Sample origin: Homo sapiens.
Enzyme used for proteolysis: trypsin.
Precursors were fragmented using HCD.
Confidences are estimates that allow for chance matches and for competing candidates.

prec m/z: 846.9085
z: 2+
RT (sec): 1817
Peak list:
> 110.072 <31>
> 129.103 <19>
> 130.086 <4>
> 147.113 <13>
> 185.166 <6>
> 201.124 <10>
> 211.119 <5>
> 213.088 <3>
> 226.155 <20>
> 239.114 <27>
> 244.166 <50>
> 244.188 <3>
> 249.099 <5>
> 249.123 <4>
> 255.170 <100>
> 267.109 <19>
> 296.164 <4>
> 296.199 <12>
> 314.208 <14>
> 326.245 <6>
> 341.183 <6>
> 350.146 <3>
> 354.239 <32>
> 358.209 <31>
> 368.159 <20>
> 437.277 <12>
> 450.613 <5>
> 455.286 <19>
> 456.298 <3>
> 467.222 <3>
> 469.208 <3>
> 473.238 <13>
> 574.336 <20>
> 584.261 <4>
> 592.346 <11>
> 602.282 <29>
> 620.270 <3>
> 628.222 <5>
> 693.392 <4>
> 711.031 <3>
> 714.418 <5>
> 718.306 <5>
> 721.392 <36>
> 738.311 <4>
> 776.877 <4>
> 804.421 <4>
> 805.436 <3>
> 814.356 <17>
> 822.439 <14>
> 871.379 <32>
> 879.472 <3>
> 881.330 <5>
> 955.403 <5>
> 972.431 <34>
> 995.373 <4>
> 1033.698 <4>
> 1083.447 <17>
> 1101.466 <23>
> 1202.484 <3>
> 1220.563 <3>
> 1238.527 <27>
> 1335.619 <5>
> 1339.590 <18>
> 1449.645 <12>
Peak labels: y1 +K at 147.113, y2 +P at 244.166, y3 +N at 358.209, y4 +D at 473.238, y5 +E at 602.282, y7 +PD at 814.356, y8 +G at 871.379, y9 +T at 972.431, y10 +E at 1101.466, y11 +H at 1238.527, y12 +T at 1339.590, b2 +[+42.0106]-VL at 255.170, b3 +V at 354.239, b4 +T at 455.286, b5 +H at 592.346, b6 +E at 721.392, b7 +T at 822.439, b8 +G at 879.472, b11 +PDE at 1220.563, b12 +D at 1335.619, b13 +N at 1449.645, y1-H2O at 129.103, y1-NH3 at 130.086, y2-H2O at 226.155, y3-NH3 at 341.183, y5-H2O at 584.261, y9-NH3 at 955.403, y10-H2O at 1083.447, b4-H2O at 437.277, b5-H2O at 574.336, b7-H2O at 804.421, a3 at 326.245, a6 at 693.392, int VT at 201.124, int TH-CO at 211.119, int PD at 213.088, int TH at 239.114, int HE-H2O at 249.099, int HE at 267.109, int LVT-H2O at 296.199, int LVT at 314.208, int THE-H2O at 350.146, int THE at 368.159, int VTHE at 467.222, int THET at 469.208, H immonium at 110.072
Candidates, best first:
1. [+42.0106]-VLVTHETGPDEDNPK	secure
Modified residues: acetylation on the N-terminus | Formula: C72H113N19O28 | Calculated mass: 1691.8002 Da | Error: +1.3 ppm | Backbone bonds with an ion: 12 of 14 | Species: Homo sapiens | Precursor neutral mass: 1691.802 Da | Order not fixed by the main ion series: V1-L2, P9-D10